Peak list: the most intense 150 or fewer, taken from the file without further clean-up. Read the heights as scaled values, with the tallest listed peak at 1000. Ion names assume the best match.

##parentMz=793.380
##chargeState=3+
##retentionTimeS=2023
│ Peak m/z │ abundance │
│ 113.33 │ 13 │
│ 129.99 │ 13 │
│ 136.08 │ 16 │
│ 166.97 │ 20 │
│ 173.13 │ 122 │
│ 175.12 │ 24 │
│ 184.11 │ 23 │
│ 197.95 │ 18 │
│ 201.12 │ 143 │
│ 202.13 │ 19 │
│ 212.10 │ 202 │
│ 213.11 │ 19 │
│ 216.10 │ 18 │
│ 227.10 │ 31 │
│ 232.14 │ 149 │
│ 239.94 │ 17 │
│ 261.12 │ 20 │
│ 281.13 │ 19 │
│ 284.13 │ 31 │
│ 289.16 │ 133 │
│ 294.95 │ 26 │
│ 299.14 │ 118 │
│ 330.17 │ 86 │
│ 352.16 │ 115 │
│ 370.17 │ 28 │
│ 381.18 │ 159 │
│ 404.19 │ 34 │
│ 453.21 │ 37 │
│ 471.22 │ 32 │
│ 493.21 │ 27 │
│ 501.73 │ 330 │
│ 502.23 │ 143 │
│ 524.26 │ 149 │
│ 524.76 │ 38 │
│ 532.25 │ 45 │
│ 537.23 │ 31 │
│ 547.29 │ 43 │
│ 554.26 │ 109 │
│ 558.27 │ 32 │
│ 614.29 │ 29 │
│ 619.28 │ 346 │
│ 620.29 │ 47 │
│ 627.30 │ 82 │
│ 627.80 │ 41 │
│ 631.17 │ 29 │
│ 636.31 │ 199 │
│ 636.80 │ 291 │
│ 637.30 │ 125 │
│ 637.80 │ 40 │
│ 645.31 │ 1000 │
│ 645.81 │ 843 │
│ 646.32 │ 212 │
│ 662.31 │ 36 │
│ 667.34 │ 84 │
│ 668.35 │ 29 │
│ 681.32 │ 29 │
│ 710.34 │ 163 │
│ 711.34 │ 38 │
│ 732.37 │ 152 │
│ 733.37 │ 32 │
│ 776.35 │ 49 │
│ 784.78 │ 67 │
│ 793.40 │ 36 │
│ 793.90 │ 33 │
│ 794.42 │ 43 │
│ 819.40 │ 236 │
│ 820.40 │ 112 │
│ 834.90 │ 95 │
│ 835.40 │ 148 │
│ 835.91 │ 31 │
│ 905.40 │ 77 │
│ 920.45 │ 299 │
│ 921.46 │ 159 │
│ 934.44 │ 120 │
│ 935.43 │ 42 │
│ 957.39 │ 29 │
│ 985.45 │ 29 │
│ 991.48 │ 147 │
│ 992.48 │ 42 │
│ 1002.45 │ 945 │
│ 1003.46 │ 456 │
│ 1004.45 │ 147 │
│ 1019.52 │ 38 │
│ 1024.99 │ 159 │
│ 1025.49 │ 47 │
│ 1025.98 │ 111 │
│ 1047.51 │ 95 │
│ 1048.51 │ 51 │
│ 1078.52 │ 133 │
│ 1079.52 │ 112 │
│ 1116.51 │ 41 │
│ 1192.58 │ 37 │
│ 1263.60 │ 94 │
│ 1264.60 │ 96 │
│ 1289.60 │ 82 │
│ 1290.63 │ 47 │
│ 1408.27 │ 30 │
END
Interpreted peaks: y1 = 175.12 | y2 = 289.16 | y3 = 404.19 | y4 = 532.25 | y5 = 619.28 | y6 = 732.37 | y7 = 819.40 | y8 = 920.45 | y9 = 991.48 | y10 = 1078.52 | y12(2+) = 645.31 | y12-H2O(2+) = 636.31 | y12-NH3(2+) = 636.80 | a2 = 216.10 | int. PNS-H2O = 281.13 | int. PNS = 299.14 | int. PNSA = 370.17 | int. PNSAT = 471.22 | y5 13C = 620.29 | y12-NH3(2+) 13C = 637.30 | y12-NH3(2+) 13C2 = 637.80 | y12(2+) 13C = 645.81 | y12(2+) 13C2 = 646.32 | y6 13C = 733.37 | y7 13C = 820.40 | y9 13C = 992.48 | y10 13C = 1079.52
What it could be:
#1 (ac)-NSLISMLKC(cam)PNSATSLSQDNR - 90%
Mods: acetylation on the N-terminus and carbamidomethylation on C9
Theoretical neutral mass: 2377.1366 Da
Bond coverage: 11 of 20
Source protein: P2Y purinoceptor 12 (P2RY12, Q9H244)
Organism: Homo sapiens
Neutral mass: 2377.118 Da
Order not shown by the fragments: N1-C9, P10-N11

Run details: Origin (species): Homo sapiens. The enzyme used for digestion was trypsin. Method used for fragmentation: HCD.